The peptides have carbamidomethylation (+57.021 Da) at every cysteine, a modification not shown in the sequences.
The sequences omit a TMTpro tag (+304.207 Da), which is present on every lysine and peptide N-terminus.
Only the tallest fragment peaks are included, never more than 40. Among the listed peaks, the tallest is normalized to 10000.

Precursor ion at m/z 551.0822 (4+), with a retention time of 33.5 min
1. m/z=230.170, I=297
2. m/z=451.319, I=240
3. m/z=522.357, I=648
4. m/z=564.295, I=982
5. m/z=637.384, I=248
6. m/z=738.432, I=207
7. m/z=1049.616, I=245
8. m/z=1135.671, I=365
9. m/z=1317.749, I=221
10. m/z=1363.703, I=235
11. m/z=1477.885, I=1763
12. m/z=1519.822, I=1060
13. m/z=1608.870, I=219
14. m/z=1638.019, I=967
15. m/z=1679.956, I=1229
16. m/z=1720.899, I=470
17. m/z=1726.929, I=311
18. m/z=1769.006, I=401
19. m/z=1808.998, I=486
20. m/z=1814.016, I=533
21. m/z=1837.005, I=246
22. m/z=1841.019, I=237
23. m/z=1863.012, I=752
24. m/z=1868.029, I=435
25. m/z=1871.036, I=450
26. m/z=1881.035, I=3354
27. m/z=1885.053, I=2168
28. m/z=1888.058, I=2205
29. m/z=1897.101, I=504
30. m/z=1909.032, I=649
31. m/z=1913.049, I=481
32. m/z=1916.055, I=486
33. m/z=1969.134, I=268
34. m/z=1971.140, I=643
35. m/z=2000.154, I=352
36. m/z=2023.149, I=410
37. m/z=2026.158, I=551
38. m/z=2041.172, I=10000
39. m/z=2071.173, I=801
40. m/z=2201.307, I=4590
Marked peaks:
m/z 2201.307: prec
m/z 1679.956: b10
m/z 564.295: b3
m/z 1638.019: y9
m/z 522.357: y2
m/z 1135.671: b5-17
m/z 637.384: y3
m/z 1049.616: y7
m/z 451.319: y1
m/z 738.432: y4
Candidates:
#1 GSDKRPTLTDAK - 90%
Molecular formula: C77[13C]21H168N20[15N]6O29; Calculated mass: 2200.2997 Da; Precursor mass error: -0.0 ppm; Bond coverage: 6 of 11

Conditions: Organism(s): Rattus norvegicus. Recorded for this sample: material: hippocampus; time: aged (70 weeks old at start); tmt mix: ethanol gavage and water gavage rats; fraction: 9. Proteolytic enzyme: trypsin. Measurements were performed with Q Exactive HF as the instrument.